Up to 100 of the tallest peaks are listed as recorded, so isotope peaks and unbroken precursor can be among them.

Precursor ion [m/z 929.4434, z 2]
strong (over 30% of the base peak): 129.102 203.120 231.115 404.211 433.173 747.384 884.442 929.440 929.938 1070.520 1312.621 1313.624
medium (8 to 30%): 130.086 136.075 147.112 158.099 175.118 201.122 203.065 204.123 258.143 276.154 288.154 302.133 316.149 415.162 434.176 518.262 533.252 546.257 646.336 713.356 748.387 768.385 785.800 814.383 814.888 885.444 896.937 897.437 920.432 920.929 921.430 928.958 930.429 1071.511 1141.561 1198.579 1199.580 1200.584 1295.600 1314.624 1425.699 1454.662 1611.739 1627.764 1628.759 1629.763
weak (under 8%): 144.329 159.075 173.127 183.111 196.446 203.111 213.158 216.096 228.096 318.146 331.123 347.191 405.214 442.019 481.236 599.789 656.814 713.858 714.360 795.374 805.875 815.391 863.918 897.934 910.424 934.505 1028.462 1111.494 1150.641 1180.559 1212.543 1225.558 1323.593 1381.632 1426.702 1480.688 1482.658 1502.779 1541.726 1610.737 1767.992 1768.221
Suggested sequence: MVSDINGAWHTLEGAEK
Assignment confidence: 99%
Competing matches: none
Calculated mass: 1856.8727 Da | Explained intensity: 77% | Bond coverage: 16 of 16 | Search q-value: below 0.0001 | Source protein: Actinin alpha 4 (ACTN4, A0A671W9K9) | Observed mass: 1856.872 Da | Order taken from the database: none
Peak annotations: 147.112: y1 | 276.154: y2 | 347.191: y3 | 404.211: y4 | 533.252: y5 | 646.336: y6 | 747.384: y7 | 884.442: y8 | 1070.520: y9 | 1141.561: y10 | 1198.579: y11 | 599.789: y11^2+ | 1312.621: y12 | 656.814: y12^2+ | 1425.699: y13 | 713.356: y13^2+ | 1627.764: y15 | 814.383: y15^2+ | 863.918: y16^2+ | 231.115: b2 | 318.146: b3 | 433.173: b4 | 546.257: b5 | 1111.494: b10 | 1212.543: b11 | 1454.662: b13 | 129.102: y1-H2O | 130.086: y1-NH3 | 258.143: y2-H2O | 1180.559: y11-H2O | 1295.600: y12-NH3 | 1610.737: y15-NH3 | 805.875: y15-NH3^2+ | 415.162: b4-H2O | 203.120: a2 | 518.262: a5 | 920.432: p-H2O^2+ | 920.929: p-NH3^2+ | 929.440: p^2+ | 203.065: internal-SD | 302.133: internal-VSD | 316.149: internal-SDI | 481.236: internal-HTLE | 204.123: a2 isotope | 405.214: y4 isotope | 434.176: b4 isotope | 713.858: y13^2+ isotope | 714.360: y13^2+ 2nd isotope | 748.387: y7 isotope | 814.888: y15^2+ isotope | 815.391: y15^2+ 2nd isotope | 885.444: y8 isotope | 921.430: p-NH3^2+ isotope | 929.938: p^2+ isotope | 1199.580: y11 isotope | 1200.584: y11 2nd isotope | 1313.624: y12 isotope | 1314.624: y12 2nd isotope | 1426.702: y13 isotope | 1611.739: y15-NH3 isotope | 1628.759: y15 isotope | 1629.763: y15 2nd isotope

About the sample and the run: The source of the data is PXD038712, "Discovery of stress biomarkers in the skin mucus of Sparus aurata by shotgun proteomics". The material is from Sparus aurata. Sample details: material: skin mucus; treatment: hypoxia. The proteins were cleaved with trypsin. The instrument was Q Exactive.